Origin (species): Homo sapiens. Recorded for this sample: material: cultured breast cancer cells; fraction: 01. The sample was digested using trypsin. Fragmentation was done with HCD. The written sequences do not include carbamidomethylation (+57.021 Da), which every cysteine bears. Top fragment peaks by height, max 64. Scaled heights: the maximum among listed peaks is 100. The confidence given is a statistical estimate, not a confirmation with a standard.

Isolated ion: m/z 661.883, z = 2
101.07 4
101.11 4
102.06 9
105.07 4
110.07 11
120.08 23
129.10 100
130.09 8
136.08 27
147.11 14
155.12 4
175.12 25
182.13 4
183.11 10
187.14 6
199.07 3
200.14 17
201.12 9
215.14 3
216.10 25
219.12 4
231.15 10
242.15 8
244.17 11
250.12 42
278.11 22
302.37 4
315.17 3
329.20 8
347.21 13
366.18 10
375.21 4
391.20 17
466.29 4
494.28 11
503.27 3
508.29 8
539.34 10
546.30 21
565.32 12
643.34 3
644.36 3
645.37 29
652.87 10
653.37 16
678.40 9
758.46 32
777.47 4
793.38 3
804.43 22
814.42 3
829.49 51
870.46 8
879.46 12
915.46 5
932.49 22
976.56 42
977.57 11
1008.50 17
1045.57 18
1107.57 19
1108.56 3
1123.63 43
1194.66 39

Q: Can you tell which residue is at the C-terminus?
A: Arginine, i.e. R.

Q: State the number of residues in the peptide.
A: Peptide length = 12 residues.

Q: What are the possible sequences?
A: KAFFALVTNGVR
Match probability: 0.99

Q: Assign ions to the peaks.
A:
a1: 101.11
immonium F: 120.08
y1: 175.12
b2-H2O: 182.13
b2-NH3: 183.11
b2: 200.14
internal-VT: 201.12
internal-TN: 216.10
internal-VTN: 315.17
b3-H2O: 329.20
b3: 347.21
internal-AFF: 366.18
b4: 494.28
y5: 546.30
b5: 565.32
y6: 645.37
precursor-NH3^2: 653.37
b6: 678.40
y7: 758.46
b7: 777.47
y8: 829.49
y9: 976.56
y10: 1123.63
y11: 1194.66
Apparently also in the isolation window: NYIQSLTQMPK, 2+, precursor 661.84. Ions: y1 147.11, y2 244.17, b2 278.11, y3 375.21, b3 391.20, y7 804.43, y8 932.49, y9 1045.57